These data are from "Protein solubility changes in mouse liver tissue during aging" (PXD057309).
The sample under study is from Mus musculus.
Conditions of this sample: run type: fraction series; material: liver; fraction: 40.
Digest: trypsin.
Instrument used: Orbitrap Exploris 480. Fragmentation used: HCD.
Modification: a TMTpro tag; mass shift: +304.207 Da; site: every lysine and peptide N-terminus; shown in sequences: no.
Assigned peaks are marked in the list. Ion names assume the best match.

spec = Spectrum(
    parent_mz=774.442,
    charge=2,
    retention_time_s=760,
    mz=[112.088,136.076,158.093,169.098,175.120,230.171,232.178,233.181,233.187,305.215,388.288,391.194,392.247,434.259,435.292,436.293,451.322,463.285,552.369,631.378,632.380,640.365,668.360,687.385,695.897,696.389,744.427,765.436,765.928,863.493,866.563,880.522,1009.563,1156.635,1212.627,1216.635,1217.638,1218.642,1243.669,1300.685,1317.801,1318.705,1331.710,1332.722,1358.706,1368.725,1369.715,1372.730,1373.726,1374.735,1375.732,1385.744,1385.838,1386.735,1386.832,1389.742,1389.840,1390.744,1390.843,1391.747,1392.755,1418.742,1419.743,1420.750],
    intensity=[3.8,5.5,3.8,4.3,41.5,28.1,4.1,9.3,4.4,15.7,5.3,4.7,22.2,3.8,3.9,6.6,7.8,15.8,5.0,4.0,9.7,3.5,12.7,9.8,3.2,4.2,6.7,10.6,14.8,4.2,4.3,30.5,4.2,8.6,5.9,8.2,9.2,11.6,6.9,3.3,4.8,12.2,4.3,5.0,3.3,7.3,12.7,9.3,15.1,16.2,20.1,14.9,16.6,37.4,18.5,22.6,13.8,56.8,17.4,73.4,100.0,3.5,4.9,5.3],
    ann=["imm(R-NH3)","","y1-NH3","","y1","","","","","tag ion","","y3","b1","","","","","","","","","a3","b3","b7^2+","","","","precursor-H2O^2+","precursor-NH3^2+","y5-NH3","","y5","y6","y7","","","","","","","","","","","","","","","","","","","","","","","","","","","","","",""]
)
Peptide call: SFEGKTDR
Certainty: 98%
Not ruled out: none close
Formula: C55[13C]14H112N14[15N]4O21; Backbone bonds with an ion: 5 of 7; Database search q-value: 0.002; Order taken from the database: G4-K5, T6-D7